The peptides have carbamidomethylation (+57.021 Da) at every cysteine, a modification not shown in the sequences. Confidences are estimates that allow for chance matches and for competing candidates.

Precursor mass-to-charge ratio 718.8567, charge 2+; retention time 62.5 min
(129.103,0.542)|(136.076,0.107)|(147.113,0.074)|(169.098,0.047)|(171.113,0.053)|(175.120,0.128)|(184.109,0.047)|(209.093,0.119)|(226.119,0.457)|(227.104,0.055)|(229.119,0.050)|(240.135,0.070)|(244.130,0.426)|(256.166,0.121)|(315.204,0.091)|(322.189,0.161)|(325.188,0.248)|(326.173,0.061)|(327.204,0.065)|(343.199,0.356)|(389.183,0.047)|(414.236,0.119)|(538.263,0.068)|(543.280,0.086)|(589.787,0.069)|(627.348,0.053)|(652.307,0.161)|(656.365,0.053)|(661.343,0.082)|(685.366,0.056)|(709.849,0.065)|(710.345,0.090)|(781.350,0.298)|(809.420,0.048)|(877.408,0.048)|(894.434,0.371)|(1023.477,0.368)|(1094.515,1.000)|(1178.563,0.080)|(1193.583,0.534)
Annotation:
171.113: internal VA
175.120: y1
226.119: b2-H2O
227.104: b2-NH3
244.130: b2
315.204: a3
322.189: y2
325.188: b3-H2O
326.173: b3-NH3
343.199: b3
414.236: b4
538.263: y4
543.280: b5
652.307: y5
656.365: b6
661.343: y11++
709.849: prec-H2O++
710.345: prec-NH3++
781.350: y6
877.408: y7-NH3
894.434: y7
1023.477: y8
1094.515: y9
1193.583: y10
Proposed peptide: DKVAELENSEFR
Certainty: very high, 99%
Competing matches: none
PTMs: none
Elemental formula: C61H97N17O23
Precursor error: +3.1 ppm
Matched intensity: 77%
Backbone bonds with an ion: 10 of 11
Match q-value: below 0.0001
Protein: Lymphocyte function-associated antigen 3 (CD58, P19256)
Protein positions: 61-72

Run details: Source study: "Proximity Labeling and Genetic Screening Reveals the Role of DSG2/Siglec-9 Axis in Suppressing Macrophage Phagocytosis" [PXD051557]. Sampled organism(s): Homo sapiens. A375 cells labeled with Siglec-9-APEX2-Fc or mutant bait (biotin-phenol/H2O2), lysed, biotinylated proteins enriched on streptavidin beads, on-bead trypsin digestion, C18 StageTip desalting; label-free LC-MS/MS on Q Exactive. Digestion enzyme: trypsin. Acquired on Q Exactive with HCD.